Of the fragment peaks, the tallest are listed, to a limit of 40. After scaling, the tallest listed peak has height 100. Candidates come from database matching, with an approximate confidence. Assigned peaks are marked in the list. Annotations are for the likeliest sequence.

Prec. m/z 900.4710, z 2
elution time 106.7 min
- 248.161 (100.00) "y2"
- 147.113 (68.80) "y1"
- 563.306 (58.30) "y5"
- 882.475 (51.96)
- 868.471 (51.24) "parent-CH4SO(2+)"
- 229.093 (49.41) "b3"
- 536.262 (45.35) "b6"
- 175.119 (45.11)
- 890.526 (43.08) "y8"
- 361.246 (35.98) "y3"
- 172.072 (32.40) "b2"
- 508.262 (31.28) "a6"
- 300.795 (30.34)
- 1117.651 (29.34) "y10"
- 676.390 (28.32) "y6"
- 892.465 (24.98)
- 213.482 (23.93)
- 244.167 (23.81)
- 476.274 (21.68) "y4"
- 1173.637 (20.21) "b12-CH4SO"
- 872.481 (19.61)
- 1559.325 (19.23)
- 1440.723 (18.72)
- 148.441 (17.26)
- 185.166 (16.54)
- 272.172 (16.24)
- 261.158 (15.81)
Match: NGGLGHM(+15.99)NITLLSDLTK, probability 99%
Modified residues: oxidation on M7; Formula: C76H130N22O26S; Theoretical neutral mass: 1798.9247 Da; Error: +1.5 ppm; Explained intensity: 66%; Bond coverage: 11 of 16; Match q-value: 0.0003; Source protein: Thioredoxin-dependent peroxide reductase, mitochondrial (Prdx3, Q9Z0V6); Position in protein: 151-167; Measured neutral mass: 1798.927 Da; Order not fixed by the main ion series: N1-G2, L4-H6, N8-I9, T10-L11

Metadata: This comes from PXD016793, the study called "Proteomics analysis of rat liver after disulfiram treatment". Sample origin: Rattus norvegicus. Experimental condition: strain: Sprague-Dawley; material: liver; treatment: none (standard diet alone); dose: 0 mg/kg body weight; medium: standard diet; time: 12 weeks. The peptides come from proteins digested with trypsin. Fragmentation was carried out by HCD, with Q Exactive as the instrument.